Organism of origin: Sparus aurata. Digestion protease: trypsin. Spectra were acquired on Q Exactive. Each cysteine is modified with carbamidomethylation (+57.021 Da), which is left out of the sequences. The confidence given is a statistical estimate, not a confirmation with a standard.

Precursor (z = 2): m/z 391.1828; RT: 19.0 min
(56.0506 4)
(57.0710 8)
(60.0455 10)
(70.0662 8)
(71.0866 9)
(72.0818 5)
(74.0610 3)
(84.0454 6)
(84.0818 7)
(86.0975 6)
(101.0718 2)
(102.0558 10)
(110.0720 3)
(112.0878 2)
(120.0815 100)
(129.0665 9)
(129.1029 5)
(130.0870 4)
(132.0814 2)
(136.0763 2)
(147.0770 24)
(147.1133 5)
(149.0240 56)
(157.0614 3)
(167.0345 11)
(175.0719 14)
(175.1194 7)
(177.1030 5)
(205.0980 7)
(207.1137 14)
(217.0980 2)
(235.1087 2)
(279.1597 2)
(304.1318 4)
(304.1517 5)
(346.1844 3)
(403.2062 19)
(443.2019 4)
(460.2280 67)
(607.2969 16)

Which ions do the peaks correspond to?
175.1194 = y1 +R; 346.1844 = y3 +GN; 403.2062 = y4 +G; 460.2280 = y5 +G; 607.2969 = y6 +F; 304.1517 = y6 2+; 175.0719 = b2 +SS; 443.2019 = y5-NH3; 157.0614 = b2-H2O; 304.1318 = b3-H2O; 60.0455 = a1; 147.0770 = a2; 177.1030 = int(FG-CO); 205.0980 = int(FG); 207.1137 = int(SF-CO); 217.0980 = int(SF-H2O); 235.1087 = int(SF); 112.0878 = R-NH3 immonium; 120.0815 = F immonium

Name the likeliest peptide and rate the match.
SSFGGGNR
Confidence in the match: almost certain